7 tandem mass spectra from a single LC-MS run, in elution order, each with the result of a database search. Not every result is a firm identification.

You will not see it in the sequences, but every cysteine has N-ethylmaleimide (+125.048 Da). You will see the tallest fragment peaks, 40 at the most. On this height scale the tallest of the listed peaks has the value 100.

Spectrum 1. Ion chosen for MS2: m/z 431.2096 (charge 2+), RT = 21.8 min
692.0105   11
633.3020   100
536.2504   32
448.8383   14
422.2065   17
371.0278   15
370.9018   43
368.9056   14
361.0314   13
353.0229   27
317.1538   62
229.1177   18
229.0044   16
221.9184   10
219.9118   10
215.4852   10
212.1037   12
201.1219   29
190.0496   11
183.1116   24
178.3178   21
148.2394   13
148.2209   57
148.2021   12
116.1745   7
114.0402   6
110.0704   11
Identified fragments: y4+ (422.2065), y5+ +N (536.2504), y6+ +P (633.3020), y6++ (317.1538), b2+ +LD (229.1177), a2+ (201.1219), internal-PN (212.1037)
Best candidate: LDPNMSGK - 0.60

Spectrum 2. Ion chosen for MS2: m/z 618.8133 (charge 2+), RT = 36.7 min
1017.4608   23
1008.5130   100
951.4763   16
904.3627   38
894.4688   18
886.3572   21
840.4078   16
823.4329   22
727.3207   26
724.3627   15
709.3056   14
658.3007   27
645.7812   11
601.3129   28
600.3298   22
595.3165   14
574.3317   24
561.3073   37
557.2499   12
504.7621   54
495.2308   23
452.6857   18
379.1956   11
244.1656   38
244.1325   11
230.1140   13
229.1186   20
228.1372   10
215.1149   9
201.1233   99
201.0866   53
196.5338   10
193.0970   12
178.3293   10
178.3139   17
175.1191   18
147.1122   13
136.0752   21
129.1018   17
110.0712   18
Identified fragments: y1+ +K (147.1122), y4+ +RYE (595.3165), y5+ +E (724.3627), y6+ +V (823.4329), y7+ +A (894.4688), y8+ +G (951.4763), y9+ +G (1008.5130), y9++ (504.7621), y10++ +I (561.3073), b2+ +DI (229.1186), y1-H2O+ (129.1018), a2+ (201.1233), immonium Y (136.0752)
Best candidate: DIGGAVERYEK - 0.99
Monoisotopic mass: 1235.6146 Da
Error: -2.1 ppm
Order not fixed by the main ion series: R8-E10

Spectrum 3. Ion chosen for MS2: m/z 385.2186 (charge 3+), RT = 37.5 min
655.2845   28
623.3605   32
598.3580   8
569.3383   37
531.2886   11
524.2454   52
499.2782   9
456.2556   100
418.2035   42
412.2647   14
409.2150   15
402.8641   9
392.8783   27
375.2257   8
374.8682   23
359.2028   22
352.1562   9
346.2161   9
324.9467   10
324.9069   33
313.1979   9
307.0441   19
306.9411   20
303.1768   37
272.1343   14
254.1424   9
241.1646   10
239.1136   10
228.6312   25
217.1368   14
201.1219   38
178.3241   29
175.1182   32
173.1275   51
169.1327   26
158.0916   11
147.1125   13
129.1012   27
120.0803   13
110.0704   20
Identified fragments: y1+ +R (175.1182), y3+ +GA (303.1768), y4+ +D (418.2035), y5+ +I (531.2886), y9++ (499.2782), b3+ +GVR (313.1979), b4+ +V (412.2647), b6+ +PN (623.3605), y1-NH3+ (158.0916), a2+ (129.1012)
Best candidate: GVRVPNIDGAR - 0.98
Monoisotopic mass: 1152.6364 Da
Error: -2.1 ppm
Order not fixed by the main ion series: G1-V2, P5-N6, G9-A10

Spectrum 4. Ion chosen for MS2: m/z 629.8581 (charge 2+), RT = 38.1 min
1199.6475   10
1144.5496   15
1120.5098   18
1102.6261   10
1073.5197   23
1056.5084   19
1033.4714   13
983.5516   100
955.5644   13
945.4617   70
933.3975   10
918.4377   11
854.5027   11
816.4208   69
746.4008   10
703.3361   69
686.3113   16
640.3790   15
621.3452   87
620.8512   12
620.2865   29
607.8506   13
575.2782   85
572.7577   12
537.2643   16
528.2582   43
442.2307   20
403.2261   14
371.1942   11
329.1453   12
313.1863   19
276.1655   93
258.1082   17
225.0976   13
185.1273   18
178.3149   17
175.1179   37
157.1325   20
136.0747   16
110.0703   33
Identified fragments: y1+ +R (175.1179), y2+ +T (276.1655), y9+ (1102.6261), b5+ (640.3790), b7+ +TL (854.5027), b8+ +E (983.5516), precursor-H2O++ (620.8512), precursor-NH3++ (621.3452), internal-LQE (371.1942)
Best candidate: RLLQETLETR - 0.75

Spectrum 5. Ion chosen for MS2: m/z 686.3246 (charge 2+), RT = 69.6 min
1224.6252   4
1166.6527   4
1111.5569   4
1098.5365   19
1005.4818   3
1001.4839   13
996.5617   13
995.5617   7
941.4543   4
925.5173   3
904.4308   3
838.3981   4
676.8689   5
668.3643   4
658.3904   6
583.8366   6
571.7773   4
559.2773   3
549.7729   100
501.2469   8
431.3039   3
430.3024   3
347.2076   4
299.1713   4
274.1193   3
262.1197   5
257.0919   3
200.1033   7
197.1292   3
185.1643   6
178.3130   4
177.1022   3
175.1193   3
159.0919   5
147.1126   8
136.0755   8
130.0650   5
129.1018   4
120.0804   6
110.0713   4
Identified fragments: y1+ +K (147.1126), y7+ (904.4308), y8+ +P (1001.4839), y8++ (501.2469), y9+ +P (1098.5365), y9++ (549.7729), b2+ +WS (274.1193), y1-H2O+ (129.1018), immonium W (159.0919)
Best candidate: WSPPCAVVMEK - 0.80

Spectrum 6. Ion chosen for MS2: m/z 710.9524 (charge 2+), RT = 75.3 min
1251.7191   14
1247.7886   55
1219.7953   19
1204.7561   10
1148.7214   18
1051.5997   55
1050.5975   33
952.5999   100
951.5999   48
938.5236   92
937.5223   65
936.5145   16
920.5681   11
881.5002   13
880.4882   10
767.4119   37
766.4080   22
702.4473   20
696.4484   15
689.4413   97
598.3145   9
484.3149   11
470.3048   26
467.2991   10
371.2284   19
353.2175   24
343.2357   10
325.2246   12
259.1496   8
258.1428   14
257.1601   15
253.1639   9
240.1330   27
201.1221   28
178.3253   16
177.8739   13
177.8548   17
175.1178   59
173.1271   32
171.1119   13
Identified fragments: nothing assigned
Best candidate: no peptide assigned
A peptide near this m/z would explain some peaks: VASIIGIGIAYAGSK (2+), giving b2+ (171.1119), b3+ (258.1428), b4+ (371.2284), b5+ (484.3149), y8+ (766.4080), y10+ (936.5145)

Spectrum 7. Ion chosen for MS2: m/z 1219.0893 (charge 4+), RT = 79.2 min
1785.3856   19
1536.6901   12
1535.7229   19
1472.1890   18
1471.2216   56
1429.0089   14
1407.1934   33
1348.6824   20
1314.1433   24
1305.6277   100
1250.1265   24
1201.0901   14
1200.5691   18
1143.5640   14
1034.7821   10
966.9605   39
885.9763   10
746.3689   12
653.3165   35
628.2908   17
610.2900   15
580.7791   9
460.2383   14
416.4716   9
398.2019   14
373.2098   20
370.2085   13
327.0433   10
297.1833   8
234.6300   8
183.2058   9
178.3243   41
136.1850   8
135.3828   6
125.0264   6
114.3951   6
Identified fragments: nothing assigned
Best candidate: unidentified

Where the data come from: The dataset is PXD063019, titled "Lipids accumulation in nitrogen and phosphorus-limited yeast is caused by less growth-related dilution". Species in the dataset: Yarrowia lipolytica and Rhodotorula toruloides. Experimental condition: strain: IFO0880; material: cells; method: label-free data-dependent acquisition, Orbitrap Fusion Lumos. The proteins had been digested by trypsin. Precursor fragmentation: HCD.